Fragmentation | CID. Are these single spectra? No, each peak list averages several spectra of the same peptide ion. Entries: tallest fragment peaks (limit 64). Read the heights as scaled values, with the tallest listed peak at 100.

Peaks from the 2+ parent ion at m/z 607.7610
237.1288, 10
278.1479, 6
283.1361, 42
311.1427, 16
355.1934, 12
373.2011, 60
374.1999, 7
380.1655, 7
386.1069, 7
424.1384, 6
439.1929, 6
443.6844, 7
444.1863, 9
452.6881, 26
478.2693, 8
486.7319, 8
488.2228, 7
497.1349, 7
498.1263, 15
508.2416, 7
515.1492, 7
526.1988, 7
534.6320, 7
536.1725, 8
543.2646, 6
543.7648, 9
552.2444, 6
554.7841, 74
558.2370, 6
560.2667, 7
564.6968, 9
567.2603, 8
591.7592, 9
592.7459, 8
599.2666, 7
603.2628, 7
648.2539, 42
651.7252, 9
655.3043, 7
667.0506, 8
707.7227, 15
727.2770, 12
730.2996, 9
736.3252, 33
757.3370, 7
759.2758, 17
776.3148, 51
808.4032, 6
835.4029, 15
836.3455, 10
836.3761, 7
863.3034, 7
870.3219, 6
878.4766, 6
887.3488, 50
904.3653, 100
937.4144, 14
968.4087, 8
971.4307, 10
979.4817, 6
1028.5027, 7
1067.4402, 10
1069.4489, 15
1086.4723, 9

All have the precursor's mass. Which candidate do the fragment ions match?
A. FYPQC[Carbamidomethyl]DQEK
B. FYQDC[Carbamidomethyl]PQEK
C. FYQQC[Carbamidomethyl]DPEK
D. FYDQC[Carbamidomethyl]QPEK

C fits best. Matched fragment ions of the b and y series: 4 for A, 6 for B, 11 for C and 5 for D.

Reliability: high
Assigned peaks:
- y3, 373.2011
- y4, 488.2228
- y5, 648.2539
- y6, 776.3148
- y7, 904.3653
- y7^2+, 452.6881
- y8, 1067.4402
- b2, 311.1427
- b3, 439.1929
- b4, 567.2603
- b5, 727.2770
- y3-18, 355.1934
- y6-17, 759.2758
- y7-17, 887.3488
- y7-18^2+, 443.6844
- y7-17^2+, 444.1863
- a2, 283.1361
- y3 isotope, 374.1999